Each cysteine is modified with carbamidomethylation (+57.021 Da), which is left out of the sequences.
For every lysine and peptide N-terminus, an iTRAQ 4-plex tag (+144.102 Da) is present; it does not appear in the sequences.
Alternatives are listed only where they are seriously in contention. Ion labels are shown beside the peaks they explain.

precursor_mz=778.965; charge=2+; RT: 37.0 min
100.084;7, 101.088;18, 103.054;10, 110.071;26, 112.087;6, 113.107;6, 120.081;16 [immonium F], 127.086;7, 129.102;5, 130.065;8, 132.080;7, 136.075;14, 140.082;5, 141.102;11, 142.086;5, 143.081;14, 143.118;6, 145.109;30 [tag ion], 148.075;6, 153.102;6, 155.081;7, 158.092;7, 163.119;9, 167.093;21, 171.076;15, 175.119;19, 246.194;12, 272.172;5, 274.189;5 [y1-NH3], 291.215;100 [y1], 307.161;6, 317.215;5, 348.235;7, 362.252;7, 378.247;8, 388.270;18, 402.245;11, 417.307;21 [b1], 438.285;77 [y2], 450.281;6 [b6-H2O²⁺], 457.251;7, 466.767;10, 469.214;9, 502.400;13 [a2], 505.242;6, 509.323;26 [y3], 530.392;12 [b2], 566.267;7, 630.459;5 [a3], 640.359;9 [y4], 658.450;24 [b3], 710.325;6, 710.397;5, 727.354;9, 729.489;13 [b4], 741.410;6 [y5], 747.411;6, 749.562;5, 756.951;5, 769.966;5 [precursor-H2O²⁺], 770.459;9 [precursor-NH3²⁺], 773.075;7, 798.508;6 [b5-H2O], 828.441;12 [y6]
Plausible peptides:
  KIQASTMAFK - 99%
Modifications: only the fixed ones | Chemical formula: C62[13C]9H121N16[15N]3O17S | Monoisotopic mass: 1555.9122 Da | Cleavages seen: 9 of 9 | Neutral mass: 1555.915 Da | Stretches of unproven order: none

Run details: Sample: Homo sapiens. Sample details: material: brain vessel tissue; groups in itraq mix: control and three intracranial aneurysm subgroups (pooled). Proteolytic enzyme: trypsin. Acquired on LTQ Orbitrap with HCD.